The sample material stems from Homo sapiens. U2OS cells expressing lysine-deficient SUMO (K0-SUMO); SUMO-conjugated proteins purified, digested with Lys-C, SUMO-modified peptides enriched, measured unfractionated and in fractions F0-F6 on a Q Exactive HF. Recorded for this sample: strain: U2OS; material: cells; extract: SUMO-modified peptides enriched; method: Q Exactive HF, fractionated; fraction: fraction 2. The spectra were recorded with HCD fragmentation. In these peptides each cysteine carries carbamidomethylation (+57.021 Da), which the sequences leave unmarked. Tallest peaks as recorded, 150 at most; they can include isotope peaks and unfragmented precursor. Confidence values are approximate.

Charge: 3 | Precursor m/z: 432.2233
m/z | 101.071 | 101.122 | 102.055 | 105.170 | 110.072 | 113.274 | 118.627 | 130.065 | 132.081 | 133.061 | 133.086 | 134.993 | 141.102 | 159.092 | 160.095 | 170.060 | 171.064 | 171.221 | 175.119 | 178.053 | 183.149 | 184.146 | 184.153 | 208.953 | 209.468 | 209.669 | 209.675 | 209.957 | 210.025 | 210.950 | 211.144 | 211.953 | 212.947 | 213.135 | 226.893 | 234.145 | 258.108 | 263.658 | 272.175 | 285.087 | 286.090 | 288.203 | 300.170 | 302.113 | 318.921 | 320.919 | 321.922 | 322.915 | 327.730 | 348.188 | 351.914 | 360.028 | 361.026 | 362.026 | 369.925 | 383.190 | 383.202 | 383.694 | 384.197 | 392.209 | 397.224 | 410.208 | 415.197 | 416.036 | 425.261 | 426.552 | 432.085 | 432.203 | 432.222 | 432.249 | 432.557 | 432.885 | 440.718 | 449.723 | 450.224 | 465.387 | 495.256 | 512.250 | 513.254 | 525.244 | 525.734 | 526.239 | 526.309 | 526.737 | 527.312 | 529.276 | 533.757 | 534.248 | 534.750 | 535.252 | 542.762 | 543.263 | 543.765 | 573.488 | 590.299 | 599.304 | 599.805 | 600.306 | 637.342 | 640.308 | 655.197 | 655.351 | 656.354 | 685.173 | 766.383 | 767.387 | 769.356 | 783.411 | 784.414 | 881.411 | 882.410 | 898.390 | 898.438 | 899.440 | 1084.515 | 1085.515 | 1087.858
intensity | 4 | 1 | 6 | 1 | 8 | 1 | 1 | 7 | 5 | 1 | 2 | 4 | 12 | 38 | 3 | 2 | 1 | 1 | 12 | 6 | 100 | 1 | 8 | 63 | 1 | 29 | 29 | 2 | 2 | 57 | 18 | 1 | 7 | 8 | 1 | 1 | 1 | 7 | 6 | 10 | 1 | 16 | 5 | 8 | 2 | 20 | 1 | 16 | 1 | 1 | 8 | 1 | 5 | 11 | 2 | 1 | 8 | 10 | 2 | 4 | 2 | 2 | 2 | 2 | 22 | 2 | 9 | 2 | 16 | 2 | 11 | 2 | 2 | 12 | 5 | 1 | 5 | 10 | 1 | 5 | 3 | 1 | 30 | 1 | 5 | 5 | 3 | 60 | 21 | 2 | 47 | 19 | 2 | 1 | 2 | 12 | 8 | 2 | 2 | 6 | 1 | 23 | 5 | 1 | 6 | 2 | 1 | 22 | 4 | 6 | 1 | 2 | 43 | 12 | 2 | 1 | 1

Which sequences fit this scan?
PIWDQETHLR [very strong]

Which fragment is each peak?
175.12 = y1, 288.20 = y2, 425.26 = y3, 213.14 = y3^2+, 526.31 = y4, 263.66 = y4^2+, 655.35 = y5, 783.41 = y6, 392.21 = y6^2+, 898.44 = y7, 449.72 = y7^2+, 1084.52 = y8, 542.76 = y8^2+, 599.30 = y9^2+, 211.14 = b2, 397.22 = b3, 512.25 = b4, 640.31 = b5, 769.36 = b6, 637.34 = y5-H2O, 766.38 = y6-NH3, 383.20 = y6-H2O^2+, 383.69 = y6-NH3^2+, 881.41 = y7-NH3, 440.72 = y7-H2O^2+, 533.76 = y8-H2O^2+, 534.25 = y8-NH3^2+, 590.30 = y9-H2O^2+, 183.15 = a2, 426.55 = precursor-NH3^3+, 432.22 = precursor^3+, 258.11 = int QE, 272.18 = int IW-CO, 300.17 = int IW, 302.11 = int WD, 415.20 = int IWD, 101.07 = imm. Q, 102.06 = imm. E, 110.07 = imm. H, 159.09 = imm. W, 160.10 = imm. W iso1, 184.15 = a2 iso1, 384.20 = y6-NH3^2+ iso1, 432.56 = precursor^3+ iso1, 450.22 = y7^2+ iso1, 513.25 = b4 iso1, 527.31 = y4 iso1, 534.75 = y8-NH3^2+ iso1, 535.25 = y8-NH3^2+ iso2, 543.26 = y8^2+ iso1, 543.77 = y8^2+ iso2, 599.81 = y9^2+ iso1, 600.31 = y9^2+ iso2, 656.35 = y5 iso1, 767.39 = y6-NH3 iso1, 784.41 = y6 iso1, 882.41 = y7-NH3 iso1, 899.44 = y7 iso1, 1085.52 = y8 iso1

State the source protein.
Zinc finger and SCAN domain-containing protein 31 (ZSCAN31, Q96LW9), residues 19 to 28.

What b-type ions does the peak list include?
b2, b3, b4, b5 and b6.

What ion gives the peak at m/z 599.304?
m/z 599.304 is assigned as y9^2+, that is, the last 9 residues (IWDQETHLR), charge 2+.